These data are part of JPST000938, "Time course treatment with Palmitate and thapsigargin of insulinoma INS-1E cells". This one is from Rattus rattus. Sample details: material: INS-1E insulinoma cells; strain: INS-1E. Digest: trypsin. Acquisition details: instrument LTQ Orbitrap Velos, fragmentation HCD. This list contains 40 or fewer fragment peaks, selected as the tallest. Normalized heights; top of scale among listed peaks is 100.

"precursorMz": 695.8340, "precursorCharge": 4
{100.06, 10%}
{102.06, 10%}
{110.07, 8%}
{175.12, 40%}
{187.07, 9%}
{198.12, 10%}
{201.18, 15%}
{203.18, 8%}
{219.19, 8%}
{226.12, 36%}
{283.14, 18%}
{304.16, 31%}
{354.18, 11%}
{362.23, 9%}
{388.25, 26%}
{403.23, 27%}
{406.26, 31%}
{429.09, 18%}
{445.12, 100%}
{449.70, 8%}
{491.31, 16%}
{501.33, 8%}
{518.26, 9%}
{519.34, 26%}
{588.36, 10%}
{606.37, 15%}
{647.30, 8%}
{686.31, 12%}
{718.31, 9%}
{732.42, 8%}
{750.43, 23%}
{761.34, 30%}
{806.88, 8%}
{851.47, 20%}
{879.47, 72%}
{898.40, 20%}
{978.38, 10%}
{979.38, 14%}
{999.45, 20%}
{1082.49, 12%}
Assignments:
mz,ion
175.12,y1
403.23,y3
518.26,y4
647.30,y5
761.34,y6
898.40,y7
449.70,y7++
999.45,y8
718.31,y12++
406.26,b1
519.34,b2
606.37,b3
750.43,b5
879.47,b6
1082.49,y9-CH4SO
686.31,y12-CH4SO++
501.33,b2-H2O
588.36,b3-H2O
732.42,b5-H2O
851.47,a6
187.07,int. GE
198.12,int. PQ-CO
226.12,int. PQ
283.14,int. PQG
354.18,int. PQGA
102.06,immonium E
110.07,immonium H
ID: (+304.21)-TISSGEPQGALTSTM(+15.99)THNEDLDR (confident, 99%)
Calculated monoisotopic mass: 2779.3237 Da | Precursor mass error: -6.0 ppm | Share of listed intensity explained: 65% | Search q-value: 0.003 | Precursor neutral mass: 2779.307 Da | Residues the ladder does not order: S4-G5, P7-L11, T12-M15, L21-D22